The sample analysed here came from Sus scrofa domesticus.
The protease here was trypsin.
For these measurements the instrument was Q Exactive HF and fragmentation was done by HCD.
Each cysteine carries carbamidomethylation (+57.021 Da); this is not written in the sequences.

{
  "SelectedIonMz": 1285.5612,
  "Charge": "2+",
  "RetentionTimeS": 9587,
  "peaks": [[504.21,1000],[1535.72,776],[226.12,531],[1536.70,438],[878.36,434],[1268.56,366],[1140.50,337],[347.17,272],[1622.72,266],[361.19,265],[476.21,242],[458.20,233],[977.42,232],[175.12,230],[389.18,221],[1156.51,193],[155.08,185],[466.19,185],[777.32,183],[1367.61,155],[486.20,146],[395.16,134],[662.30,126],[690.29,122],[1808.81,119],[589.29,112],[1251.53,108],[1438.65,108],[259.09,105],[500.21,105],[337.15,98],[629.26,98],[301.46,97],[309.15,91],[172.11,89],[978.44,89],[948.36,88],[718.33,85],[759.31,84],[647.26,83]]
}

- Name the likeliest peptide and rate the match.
  EEPGAYDWSPAVQYVCELEGDR, probability 99%

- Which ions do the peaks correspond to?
  - internal-PG, 155.08
- y1, 175.12
- internal-PGA, 226.12
- b2, 259.09
- y3, 347.17
- b4-H2O, 395.16
- y4-H2O, 458.20
- b5-H2O, 466.19
- y4, 476.21
- internal-DWSP, 486.20
- internal-PGAYD, 504.21
- y5, 589.29
- b6-H2O, 629.26
- b6, 647.26
- internal-PGAYDW, 690.29
- y6, 718.33
- y7, 878.36
- b8, 948.36
- y8, 977.42
- y9, 1140.50
- y20(2+), 1156.51
- y10-NH3, 1251.53
- y10, 1268.56
- y11, 1367.61
- y12, 1438.65
- y13, 1535.72
- y14, 1622.72
- y15, 1808.81

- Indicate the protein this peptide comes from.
  Indolethylamine N-methyltransferase (INMT, A0A8D1BRZ2), residues 141 to 162 (shared; other genes: 1).

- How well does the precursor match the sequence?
  Calculated m/z 1285.5606 implies an error of +0.4 ppm.